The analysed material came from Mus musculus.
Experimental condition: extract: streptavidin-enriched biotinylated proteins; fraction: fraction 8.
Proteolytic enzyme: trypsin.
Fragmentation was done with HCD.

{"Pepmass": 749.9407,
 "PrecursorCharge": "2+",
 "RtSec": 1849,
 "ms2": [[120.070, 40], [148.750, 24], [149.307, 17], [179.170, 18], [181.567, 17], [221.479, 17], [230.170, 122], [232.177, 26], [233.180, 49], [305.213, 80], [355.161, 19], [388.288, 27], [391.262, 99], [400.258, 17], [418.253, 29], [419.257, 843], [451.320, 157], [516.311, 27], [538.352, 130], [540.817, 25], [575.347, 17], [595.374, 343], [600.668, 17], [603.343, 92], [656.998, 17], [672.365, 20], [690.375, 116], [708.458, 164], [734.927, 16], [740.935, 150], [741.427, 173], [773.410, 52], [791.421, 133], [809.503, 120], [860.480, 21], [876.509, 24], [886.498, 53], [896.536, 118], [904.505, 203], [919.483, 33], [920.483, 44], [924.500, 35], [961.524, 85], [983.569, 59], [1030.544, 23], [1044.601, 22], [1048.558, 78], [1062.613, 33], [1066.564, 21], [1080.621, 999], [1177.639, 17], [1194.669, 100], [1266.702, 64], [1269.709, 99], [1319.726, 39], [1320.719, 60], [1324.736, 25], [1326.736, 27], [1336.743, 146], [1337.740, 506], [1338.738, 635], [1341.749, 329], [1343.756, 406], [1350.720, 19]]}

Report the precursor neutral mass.
Neutral mass = 2 × (m/z − 1.00728) = 1497.867 Da.

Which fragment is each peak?
1080.62 -> y8; 419.26 -> b1; 595.37 -> y3; 904.51 -> b6; 741.43 -> prec-NH3++; 708.46 -> y4; 451.32 -> y1; 740.94 -> prec-H2O++; 791.42 -> b5; 538.35 -> y2; 809.50 -> y5; 896.54 -> y6; 690.38 -> b4; 391.26 -> a1; 603.34 -> b3; 961.52 -> b7; 305.21 -> whole tag; 1048.56 -> b8; 983.57 -> y7; 886.50 -> b6-H2O; 773.41 -> b5-H2O; 1062.61 -> y8-H2O; 516.31 -> b2; 540.82 -> y8++; 876.51 -> a6; 1030.54 -> b8-H2O; 672.37 -> b4-H2O; 575.35 -> a3

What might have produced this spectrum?
(+304.21)-NPSSTLGSK(+304.21) 0.99

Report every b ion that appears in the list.
b1, b2, b3, b4, b5, b6, b7 and b8.

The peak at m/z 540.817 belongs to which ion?
The ion y8++ gives the peak at m/z 540.817; it corresponds to the last 8 residues (PSSTLGSK), charge 2+.

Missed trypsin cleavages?
No site was missed.

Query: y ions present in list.
y1, y2, y3, y4, y5, y6, y7 and y8.